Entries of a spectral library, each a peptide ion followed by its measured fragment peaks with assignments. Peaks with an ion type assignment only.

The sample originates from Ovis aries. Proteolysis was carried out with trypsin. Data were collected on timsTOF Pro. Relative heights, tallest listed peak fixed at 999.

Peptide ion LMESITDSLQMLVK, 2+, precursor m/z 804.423
(217.139, 83) <a2>,(330.111, 80) <internal-MES-18>,(348.124, 359) <internal-MES>,
(373.190, 87) <internal-LQM>,(374.175, 247) <b3>,(443.195, 696) <b4-18>,
(461.204, 180) <b4>,(490.307, 727) <y4>,(556.282, 90) <b5-18>,
(618.362, 126) <y5>,(818.482, 185) <y7>,(859.391, 90) <b8-18>,
(933.509, 201) <y8>,(1034.559, 999) <y9>,(1147.643, 301) <y10>
Posterior probability: 99%

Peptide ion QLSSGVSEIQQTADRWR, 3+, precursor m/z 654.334
(399.185, 28) <b4-17>,(517.303, 51) <y3>,(530.760, 23) <y8^2+>,
(587.313, 48) <y9^2+>,(587.811, 60) <y9^2+ 13C>,(648.333, 999) <parent-18^3+>,
(651.836, 86) <y10^2+>,(695.347, 307) <y11^2+>,(744.886, 83) <y12^2+>,
(773.395, 143) <y13^2+>,(816.910, 193) <y14^2+>,(860.423, 386) <y15^2+>,
(915.445, 35) <y7-17>,(916.968, 48) <y16^2+>,(917.464, 83) <y16^2+ 13C>
Posterior probability: 99%